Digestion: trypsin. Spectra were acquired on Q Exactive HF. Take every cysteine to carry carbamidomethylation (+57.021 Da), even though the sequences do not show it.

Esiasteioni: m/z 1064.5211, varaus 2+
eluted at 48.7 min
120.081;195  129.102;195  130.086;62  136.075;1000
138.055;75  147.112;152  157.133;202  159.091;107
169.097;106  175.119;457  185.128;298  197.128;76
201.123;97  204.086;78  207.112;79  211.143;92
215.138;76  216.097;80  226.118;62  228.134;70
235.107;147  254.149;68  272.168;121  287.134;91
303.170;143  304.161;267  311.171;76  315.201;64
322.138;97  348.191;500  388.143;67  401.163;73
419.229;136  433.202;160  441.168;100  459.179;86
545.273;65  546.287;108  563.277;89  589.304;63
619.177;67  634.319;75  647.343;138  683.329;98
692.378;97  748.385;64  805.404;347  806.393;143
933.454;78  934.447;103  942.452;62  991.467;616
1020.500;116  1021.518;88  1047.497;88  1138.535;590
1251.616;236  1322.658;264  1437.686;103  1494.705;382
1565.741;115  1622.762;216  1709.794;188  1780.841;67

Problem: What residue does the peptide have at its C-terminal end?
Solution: Arginine, R.

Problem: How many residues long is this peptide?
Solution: A total of 21 residues.

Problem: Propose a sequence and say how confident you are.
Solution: ALYASGAGDALFGEGTTLEER
Probability: 0.90
Other possibilities: -

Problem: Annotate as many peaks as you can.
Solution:
136.075: immonium Y
991.467: y9
1138.535: y10
348.191: b3
175.119: y1
1494.705: y14
805.404: y7
185.128: b2
304.161: y2
1322.658: y12
1251.616: y11
1622.762: y16
157.133: a2
120.081: immonium F
1709.794: y17
433.202: y3
235.107: internal YA
419.229: b4
1565.741: y15
546.287: y4
934.447: y8
1437.686: y13
322.138: internal YAS
287.134: y2-NH3
563.277: b6
216.097: internal ASG
207.112: internal YA-CO
197.128: internal TL-H2O
215.138: internal TL
634.319: b7
1780.841: y18
545.273: b6-H2O
748.385: y6

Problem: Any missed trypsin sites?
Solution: Zero.